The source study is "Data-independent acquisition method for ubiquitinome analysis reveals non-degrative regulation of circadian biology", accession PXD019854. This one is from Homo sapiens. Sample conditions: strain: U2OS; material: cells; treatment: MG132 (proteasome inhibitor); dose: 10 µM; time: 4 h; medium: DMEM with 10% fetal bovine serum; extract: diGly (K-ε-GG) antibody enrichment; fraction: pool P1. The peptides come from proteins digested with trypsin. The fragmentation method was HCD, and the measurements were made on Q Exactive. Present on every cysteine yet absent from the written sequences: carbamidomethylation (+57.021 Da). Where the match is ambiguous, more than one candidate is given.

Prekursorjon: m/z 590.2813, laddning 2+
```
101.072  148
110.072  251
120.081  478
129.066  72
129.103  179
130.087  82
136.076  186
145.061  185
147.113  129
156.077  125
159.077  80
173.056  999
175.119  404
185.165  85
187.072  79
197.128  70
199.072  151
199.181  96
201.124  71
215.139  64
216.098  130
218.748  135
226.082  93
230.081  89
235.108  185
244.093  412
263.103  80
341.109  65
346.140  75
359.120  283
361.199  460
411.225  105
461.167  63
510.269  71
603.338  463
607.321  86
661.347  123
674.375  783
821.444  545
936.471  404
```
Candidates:
1. DGADFAK[GG]WR | 99%
Modified residues: a diglycine remnant of ubiquitin on K7 | Chemical formula: C52H74N16O16 | Monoisotopic mass: 1178.5469 Da | Error: +1.0 ppm | Bond coverage: 7 of 8 | Precursor neutral mass: 1178.548 Da | Order not fixed by the main ion series: D1-G2
Interpreted peaks: 175.12 (y(1)) | 361.20 (y(2)) | 603.34 (y(3)) | 674.38 (y(4)) | 821.44 (y(5)) | 411.23 (y(5)++) | 936.47 (y(6)) | 173.06 (b(2)) | 244.09 (b(3)) | 359.12 (b(4)) | 226.08 (b(3)-H2O) | 341.11 (b(4)-H2O) | 145.06 (a(2)) | 216.10 (a(3)) | 101.07 (internal GA-CO) | 129.07 (internal GA) | 159.08 (internal AD-CO) | 187.07 (internal AD) | 235.11 (internal DF-CO) | 263.10 (internal DF) | 120.08 (F immonium)